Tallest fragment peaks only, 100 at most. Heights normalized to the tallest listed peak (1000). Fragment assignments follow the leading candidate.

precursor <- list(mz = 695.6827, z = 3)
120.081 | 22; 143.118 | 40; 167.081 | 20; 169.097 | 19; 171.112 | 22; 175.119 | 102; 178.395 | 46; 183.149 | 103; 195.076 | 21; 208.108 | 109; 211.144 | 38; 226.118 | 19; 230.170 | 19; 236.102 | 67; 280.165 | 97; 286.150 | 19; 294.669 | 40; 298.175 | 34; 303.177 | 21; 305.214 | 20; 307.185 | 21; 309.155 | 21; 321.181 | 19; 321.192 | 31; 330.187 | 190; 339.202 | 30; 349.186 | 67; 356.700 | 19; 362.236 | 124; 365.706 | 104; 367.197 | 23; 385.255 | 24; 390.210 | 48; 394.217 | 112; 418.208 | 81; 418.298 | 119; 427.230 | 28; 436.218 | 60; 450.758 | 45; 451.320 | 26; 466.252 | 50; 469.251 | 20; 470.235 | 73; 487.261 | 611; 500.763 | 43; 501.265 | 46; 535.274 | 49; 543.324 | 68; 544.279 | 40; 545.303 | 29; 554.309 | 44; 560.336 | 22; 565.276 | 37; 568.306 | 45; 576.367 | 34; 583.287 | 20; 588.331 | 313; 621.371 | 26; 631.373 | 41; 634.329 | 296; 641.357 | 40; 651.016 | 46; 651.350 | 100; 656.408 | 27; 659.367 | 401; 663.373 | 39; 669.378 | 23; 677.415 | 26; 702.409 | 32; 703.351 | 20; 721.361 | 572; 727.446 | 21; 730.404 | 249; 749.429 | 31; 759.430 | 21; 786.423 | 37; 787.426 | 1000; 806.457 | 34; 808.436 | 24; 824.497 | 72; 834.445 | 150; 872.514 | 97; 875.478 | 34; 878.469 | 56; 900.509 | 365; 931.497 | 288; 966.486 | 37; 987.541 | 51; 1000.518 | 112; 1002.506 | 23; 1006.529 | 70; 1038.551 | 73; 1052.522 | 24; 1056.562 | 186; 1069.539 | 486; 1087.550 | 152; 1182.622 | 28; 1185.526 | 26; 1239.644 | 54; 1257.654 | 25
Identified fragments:
y1 +R: 175.12
y2 +Q: 303.18
y3 +S: 390.21
y4 +P: 487.26
y5 +F: 634.33
y6 +S: 721.36
y7 +L: 834.45
y8 +P: 931.50
y8 2+: 466.25
y10 +SS[+79.9663]: 1185.53
b1 +[+304.2071]-G: 362.24
b3 +PE: 588.33
b4 +A: 659.37
b5 +A: 730.40
b6 +G: 787.43
b7 +L: 900.51
b8 +S: 987.54
y2-NH3: 286.15
y4-H2O: 469.25
y4-NH3: 470.24
y5-NH3 2+: 309.16
y6-H2O: 703.35
y9-H3PO4: 1000.52
y9-H3PO4 2+: 500.76
y10-H3PO4: 1087.55
y10-H3PO4 2+: 544.28
y12-H3PO4: 1257.65
b4-H2O: 641.36
b9-H3PO4: 1056.56
a3: 560.34
a4: 631.37
a5: 702.41
a6: 759.43
a7: 872.51
GL-CO internal: 143.12
GL internal: 171.11
PL-CO internal: 183.15
PL internal: 211.14
PLS-H2O internal: 280.17
PLS internal: 298.18
F immonium: 120.08
whole tag: 305.21
y9-H3PO4 2+ M+1: 501.27
Sequence: [+304.2071]-GPEAAGLSS[+79.9663]PLSFPSQR [99%]
PTMs: a TMTpro tag on the N-terminus and phosphorylation on S9
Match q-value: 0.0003
Protein match: Histone-lysine N-methyltransferase, H3 lysine-79 specific (DOT1L, Q8TEK3)
Position in protein: 1341-1357
Precursor neutral mass: 2084.026 Da
Stretches of unproven order: P2-E3

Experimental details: Organism: Homo sapiens. Recorded for this sample: extract: phosphopeptide enrichment (Fe-NTA). The peptides result from digestion with trypsin. Mass spectrometer Orbitrap Fusion Lumos, fragmentation HCD.